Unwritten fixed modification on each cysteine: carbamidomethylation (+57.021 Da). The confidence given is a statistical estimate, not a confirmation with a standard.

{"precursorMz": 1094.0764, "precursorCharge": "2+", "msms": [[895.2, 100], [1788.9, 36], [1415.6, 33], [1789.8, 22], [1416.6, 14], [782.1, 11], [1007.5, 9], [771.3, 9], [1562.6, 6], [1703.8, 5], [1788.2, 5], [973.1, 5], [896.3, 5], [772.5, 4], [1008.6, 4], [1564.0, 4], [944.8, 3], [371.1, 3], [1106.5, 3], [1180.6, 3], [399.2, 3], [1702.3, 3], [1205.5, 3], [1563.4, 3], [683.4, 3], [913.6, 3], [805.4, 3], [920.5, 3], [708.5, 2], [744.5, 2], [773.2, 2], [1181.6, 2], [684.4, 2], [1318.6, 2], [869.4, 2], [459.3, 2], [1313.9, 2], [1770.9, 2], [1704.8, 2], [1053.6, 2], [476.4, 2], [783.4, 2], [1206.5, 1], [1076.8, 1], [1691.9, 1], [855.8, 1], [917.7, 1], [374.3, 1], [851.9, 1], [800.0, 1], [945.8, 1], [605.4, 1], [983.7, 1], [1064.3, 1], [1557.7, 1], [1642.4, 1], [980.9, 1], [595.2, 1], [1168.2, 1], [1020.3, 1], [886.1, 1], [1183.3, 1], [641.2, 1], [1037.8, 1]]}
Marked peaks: 805.4 (y7), 920.5 (y8 +D), 1007.5 (y9 +S), 1106.5 (y10 +V), 1205.5 (y11 +V), 1415.6 (y13 +PL), 708.5 (y13²⁺), 782.1 (y14²⁺ +F), 1788.9 (y16 +PE), 895.2 (y16²⁺), 944.8 (y17²⁺ +V), 973.1 (y18²⁺ +G), 399.2 (b4), 1180.6 (b11), 744.5 (a7), 1008.6 (y9+i), 1181.6 (b11+i), 1206.5 (y11+i), 1416.6 (y13+i), 1789.8 (y16+i)
Top hit: IEGVPEFPLVVSDSIESIEK 99%
Precursor mass error: +1.1 ppm | Backbone bonds with an ion: 10 of 19 | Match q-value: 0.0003 | Source protein: Os03g0796501 protein (Os03g0796501, C7IZI5) | Position in protein: 147-166 | Organism: Oryza sativa | Observed mass: 2186.138 Da | Residues the ladder does not order: I1-E2, P5-E6, P8-L9, S14-K20

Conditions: The origin of the sample is Oryza sativa. Recorded for this sample: material: undifferentiated cultured cells; extract: tryptic digest. Cleaved with trypsin. Which instrument? LTQ Orbitrap. Expect fragment mass errors of up to 0.5 m/z.